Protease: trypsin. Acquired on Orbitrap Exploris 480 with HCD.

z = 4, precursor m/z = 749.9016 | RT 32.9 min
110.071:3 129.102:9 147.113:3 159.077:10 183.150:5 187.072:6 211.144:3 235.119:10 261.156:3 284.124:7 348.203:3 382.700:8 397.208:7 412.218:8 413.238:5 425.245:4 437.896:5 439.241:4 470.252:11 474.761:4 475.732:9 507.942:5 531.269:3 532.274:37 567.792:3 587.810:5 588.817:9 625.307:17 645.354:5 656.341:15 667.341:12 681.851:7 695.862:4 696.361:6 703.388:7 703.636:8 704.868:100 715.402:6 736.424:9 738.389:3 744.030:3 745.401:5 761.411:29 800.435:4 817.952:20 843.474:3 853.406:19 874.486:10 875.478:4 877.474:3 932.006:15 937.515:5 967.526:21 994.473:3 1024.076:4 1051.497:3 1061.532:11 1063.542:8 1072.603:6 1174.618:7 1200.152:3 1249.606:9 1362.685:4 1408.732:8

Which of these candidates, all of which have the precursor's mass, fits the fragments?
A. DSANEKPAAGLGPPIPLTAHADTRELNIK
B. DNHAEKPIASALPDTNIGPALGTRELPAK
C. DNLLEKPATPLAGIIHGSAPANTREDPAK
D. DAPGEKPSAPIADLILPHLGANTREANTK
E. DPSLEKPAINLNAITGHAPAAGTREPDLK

Choice D (DAPGEKPSAPIADLILPHLGANTREANTK).

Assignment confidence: 0.99
Assignments:
y1 147.113
y10 1061.532
y10(2+) 531.269
y11 1174.618
y11(2+) 587.810
y12(2+) 656.341
y12(3+) 437.896
y13 1408.732
y13(2+) 704.868
y13(3+) 470.252
y14(2+) 761.411
y14(3+) 507.942
y15(2+) 817.952
y16(2+) 874.486
y17(2+) 932.006
y18(2+) 967.526
y18(3+) 645.354
y19(2+) 1024.076
y20(2+) 1072.603
y20(3+) 715.402
y23(2+) 1200.152
y23(3+) 800.435
y27(3+) 937.515
y27(4+) 703.388
b2 187.072
b3 284.124
b9 853.406
b10(2+) 475.732
b11 1063.542
b11(2+) 532.274
b12(2+) 567.792
b13 1249.606
b13(2+) 625.307
b14 1362.685
b14(2+) 681.851
b15(2+) 738.389
y1-18 129.102
y13-18(2+) 695.862
y13-17(2+) 696.361
a2 159.077
prec-18(4+) 745.401
int. PI-28 183.150
int. PI 211.144
int. PH 235.119
int. LPH 348.203
int. PIAD 397.208
int. PGEK 412.218
int. IADL 413.238
immonium H 110.071
y27(4+) M+1 703.636